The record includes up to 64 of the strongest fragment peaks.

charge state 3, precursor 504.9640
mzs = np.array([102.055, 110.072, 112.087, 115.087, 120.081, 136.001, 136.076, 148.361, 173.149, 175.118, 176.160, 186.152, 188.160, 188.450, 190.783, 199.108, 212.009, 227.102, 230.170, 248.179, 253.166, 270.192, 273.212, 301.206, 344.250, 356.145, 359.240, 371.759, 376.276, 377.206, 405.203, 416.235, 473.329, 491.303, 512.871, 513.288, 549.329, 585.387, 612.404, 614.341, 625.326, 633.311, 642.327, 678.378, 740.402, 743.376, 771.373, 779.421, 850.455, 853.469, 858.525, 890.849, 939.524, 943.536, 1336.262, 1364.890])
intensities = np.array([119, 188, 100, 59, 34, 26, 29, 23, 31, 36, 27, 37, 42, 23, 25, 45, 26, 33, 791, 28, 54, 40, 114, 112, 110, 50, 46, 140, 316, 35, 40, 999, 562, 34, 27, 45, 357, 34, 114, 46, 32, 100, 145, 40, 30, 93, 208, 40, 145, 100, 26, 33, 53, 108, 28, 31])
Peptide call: [+229.1629]-ADPEEIRPK[+229.1629] [0.99]
Formula: C61[13C]8H115N15[15N]2O20 | Error: -0.8 ppm | Bonds covered: 7 of 8 | Specificity: one end was not made by the enzyme | Order taken from the database: I6-R7
Assignments: Imm-E at 102.055; Imm-R-17 at 112.087; internal-PE-28 at 199.108; internal-PE at 227.102; intact tag at 230.170; internal-IR at 270.192; a1 at 273.212; b1 at 301.206; internal-PEE at 356.145; y4^2 at 371.759; y1 at 376.276; b2 at 416.235; y2 at 473.329; b3 at 513.288; y7^2 at 549.329; y3-17 at 612.404; b4 at 642.327; a5 at 743.376; b5 at 771.373

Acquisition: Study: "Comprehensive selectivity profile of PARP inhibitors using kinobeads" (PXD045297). Sample species: Homo sapiens. The digesting enzyme was trypsin.